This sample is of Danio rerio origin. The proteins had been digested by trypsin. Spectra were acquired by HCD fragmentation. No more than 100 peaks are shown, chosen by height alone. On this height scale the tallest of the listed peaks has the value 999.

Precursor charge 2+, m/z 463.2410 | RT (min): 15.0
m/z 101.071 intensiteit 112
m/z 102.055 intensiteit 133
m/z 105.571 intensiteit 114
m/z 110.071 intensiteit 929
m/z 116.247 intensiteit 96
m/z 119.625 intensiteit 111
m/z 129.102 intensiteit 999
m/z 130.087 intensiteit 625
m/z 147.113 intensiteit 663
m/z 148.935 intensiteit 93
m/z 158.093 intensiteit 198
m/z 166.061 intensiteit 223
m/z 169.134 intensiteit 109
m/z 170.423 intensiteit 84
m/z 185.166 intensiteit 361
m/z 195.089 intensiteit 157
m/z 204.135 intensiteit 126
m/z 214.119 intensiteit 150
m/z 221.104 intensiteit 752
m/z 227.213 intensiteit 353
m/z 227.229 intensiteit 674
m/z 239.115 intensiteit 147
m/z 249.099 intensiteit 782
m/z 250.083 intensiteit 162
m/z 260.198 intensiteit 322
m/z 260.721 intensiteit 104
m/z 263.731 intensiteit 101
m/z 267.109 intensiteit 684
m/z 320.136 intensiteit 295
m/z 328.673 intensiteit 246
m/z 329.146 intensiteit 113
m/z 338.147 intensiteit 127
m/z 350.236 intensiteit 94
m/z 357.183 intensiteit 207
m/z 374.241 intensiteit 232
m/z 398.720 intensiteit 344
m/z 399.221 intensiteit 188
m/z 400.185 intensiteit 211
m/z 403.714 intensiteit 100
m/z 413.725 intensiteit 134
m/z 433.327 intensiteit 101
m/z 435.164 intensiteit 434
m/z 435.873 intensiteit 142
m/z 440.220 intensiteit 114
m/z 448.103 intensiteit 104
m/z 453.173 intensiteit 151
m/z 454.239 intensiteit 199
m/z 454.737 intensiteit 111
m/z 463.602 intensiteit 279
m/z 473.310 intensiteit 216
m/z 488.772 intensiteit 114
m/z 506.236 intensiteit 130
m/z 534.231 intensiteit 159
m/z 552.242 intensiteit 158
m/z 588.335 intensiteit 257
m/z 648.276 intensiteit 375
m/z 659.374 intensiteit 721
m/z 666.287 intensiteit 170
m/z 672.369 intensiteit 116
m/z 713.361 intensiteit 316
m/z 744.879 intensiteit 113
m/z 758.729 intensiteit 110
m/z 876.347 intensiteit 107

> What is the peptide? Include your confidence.
EHADVNLK
Posterior probability: 99%

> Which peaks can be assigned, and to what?
a1 = 102.055 | Imm-H = 110.071 | y1-H2O = 129.102 | y1-NH3 = 130.087 | y1 = 147.113 | internal-VN = 214.119 | a2 = 239.115 | b2-H2O = 249.099 | y2 = 260.198 | b2 = 267.109 | b3-H2O = 320.136 | internal-DVN = 329.146 | b3 = 338.147 | y3 = 374.241 | y7++ = 398.720 | y7++ iso1 = 399.221 | internal-ADVN = 400.185 | b4-H2O = 435.164 | b4 = 453.173 | precursor-H2O++ = 454.239 | precursor-H2O++ iso1 = 454.737 | y4 = 473.310 | b5-H2O = 534.231 | b5 = 552.242 | y5 = 588.335 | b6-H2O = 648.276 | y6 = 659.374 | b6 = 666.287